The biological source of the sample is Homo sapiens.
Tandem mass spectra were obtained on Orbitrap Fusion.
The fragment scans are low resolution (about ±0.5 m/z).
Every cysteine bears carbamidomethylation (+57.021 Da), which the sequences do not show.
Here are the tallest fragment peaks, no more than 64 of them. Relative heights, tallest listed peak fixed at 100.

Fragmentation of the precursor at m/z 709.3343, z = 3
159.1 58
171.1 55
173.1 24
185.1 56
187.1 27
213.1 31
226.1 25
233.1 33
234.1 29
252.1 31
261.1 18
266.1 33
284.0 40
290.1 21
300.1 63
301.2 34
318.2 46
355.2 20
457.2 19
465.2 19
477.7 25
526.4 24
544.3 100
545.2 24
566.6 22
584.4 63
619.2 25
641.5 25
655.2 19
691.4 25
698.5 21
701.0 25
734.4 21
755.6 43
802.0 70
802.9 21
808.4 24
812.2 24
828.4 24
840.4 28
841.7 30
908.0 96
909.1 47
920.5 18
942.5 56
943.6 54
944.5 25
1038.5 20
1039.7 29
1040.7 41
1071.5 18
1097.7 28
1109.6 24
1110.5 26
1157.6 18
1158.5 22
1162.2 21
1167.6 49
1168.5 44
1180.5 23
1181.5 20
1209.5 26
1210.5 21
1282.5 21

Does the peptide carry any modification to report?
Yes. Reportable: a heavy SILAC label on K13 and a heavy SILAC label on K18.

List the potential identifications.
LGEMWNNTAADDK[+8.0142]QPYEK[+8.0142] [0.99]

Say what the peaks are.
| m/z | ion |
|---|---|
| 159.1 | W immonium |
| 171.1 | b2+ |
| 284.0 | y2+ |
| 300.1 | b3+ |
| 544.3 | y4+ |
| 545.2 | y4+ M+1 |
| 641.5 | y11++ |
| 655.2 | y5-NH3+ |
| 698.5 | y12++ |
| 755.6 | y13++ |
| 808.4 | y6+ |
| 828.4 | b7-NH3+ |
| 840.4 | b15++ |
| 1038.5 | y8+ |
| 1109.6 | y9+ |
| 1180.5 | y10+ |
| 1181.5 | y10+ M+1 |

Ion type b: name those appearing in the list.
b2, b3 and b15.